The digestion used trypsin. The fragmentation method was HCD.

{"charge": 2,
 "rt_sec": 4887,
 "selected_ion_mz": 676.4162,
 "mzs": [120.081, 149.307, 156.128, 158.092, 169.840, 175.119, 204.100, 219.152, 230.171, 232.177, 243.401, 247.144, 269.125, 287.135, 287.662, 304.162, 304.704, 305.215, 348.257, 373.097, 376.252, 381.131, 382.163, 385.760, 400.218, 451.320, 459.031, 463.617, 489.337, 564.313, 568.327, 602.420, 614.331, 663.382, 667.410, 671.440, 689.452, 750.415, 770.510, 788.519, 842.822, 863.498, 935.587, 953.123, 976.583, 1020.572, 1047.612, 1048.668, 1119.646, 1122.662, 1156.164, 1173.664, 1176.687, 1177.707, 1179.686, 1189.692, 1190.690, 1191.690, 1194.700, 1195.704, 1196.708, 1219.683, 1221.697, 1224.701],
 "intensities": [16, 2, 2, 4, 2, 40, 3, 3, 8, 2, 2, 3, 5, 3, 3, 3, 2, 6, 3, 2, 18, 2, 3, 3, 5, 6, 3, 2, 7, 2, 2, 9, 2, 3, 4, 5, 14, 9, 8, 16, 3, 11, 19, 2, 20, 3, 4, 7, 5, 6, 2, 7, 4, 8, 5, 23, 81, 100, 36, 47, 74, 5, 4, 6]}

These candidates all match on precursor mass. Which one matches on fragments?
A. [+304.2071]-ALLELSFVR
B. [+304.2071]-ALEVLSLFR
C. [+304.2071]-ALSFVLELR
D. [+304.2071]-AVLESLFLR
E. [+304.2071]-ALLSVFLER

Result: E, [+304.2071]-ALLSVFLER.

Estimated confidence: almost certain
Fragment annotation:
120.08 imm. F
158.09 y1-NH3
175.12 y1
287.14 y2-NH3
304.16 y2
305.22 intact tag
348.26 a1
376.25 b1
400.22 y3-NH3
489.34 b2
564.31 y4
602.42 b3
663.38 y5
667.41 p-H2O(2+)
671.44 b4-H2O
689.45 b4
750.42 y6
770.51 b5-H2O
788.52 b5
863.50 y7
935.59 b6
976.58 y8
1048.67 b7
1177.71 b8